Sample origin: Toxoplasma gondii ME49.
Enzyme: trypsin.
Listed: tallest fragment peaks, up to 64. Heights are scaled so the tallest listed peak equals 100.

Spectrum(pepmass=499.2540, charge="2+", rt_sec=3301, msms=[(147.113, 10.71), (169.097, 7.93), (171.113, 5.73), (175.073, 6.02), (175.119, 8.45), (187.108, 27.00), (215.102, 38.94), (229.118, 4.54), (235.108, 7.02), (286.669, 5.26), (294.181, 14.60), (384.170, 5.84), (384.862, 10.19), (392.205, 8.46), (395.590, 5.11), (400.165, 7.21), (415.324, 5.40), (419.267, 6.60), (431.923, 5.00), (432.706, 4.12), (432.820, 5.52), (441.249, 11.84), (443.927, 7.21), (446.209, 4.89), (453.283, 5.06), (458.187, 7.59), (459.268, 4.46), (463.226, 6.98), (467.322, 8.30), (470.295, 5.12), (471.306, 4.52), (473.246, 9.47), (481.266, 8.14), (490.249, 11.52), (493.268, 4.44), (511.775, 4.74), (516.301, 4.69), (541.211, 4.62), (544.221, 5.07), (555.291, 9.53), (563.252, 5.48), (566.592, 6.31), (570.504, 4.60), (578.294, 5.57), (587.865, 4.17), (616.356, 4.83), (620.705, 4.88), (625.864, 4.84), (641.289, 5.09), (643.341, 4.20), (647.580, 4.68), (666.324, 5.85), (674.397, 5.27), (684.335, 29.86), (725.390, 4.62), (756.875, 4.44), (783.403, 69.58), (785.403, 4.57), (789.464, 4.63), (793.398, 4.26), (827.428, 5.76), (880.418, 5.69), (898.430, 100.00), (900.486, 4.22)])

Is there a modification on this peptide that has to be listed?
Modifications to report: none.

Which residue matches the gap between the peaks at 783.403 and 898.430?
Delta = 115.027; match: aspartate (D) (residue mass 115.027).

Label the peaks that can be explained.
147.113,y1 +K
294.181,y2 +F
441.249,y3 +F
555.291,y4 +N
684.335,y5 +E
783.403,y6 +V
392.205,y6++
898.430,y7 +D
215.102,b2 +VD
666.324,y5-H2O
880.418,y7-H2O
187.108,a2
490.249,precursor-H2O++
229.118,VE internal
458.187,DVEN internal

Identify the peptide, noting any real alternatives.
{"VDVENFFK": 0.99}

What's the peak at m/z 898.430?
The peak at m/z 898.430 is assigned to y7, which represents the last 7 residues (DVENFFK), charge 1+.

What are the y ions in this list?
y1, y2, y3, y4, y5, y6 and y7.